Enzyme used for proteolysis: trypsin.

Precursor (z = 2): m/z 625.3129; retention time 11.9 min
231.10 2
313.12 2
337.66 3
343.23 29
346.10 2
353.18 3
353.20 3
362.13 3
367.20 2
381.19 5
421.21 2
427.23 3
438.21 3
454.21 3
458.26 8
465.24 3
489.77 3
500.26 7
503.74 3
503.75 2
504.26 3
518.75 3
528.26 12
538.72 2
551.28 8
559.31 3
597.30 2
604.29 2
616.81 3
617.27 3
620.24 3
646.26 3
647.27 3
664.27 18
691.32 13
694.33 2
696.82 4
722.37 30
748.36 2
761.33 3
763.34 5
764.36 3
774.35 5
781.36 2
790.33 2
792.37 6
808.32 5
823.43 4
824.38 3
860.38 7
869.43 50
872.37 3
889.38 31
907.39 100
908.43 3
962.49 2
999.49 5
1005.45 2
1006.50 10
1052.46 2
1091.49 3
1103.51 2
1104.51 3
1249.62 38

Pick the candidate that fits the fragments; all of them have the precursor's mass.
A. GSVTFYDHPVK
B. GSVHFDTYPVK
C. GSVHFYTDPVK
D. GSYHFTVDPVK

The answer is C. Match counts for b and y ions: 5 for A, 9 for B, 13 for C and 5 for D.

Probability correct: 99%
What each peak is: {"343.23": "y3", "458.26": "y4", "559.31": "y5", "722.37": "y6", "869.43": "y7", "1006.50": "y8", "503.75": "y8²⁺", "381.19": "b4", "528.26": "b5", "691.32": "b6", "792.37": "b7", "907.39": "b8", "1103.51": "b10", "774.35": "b7-H2O", "889.38": "b8-H2O", "353.20": "a4", "500.26": "a5", "616.81": "precursor-NH3²⁺", "1249.62": "precursor"}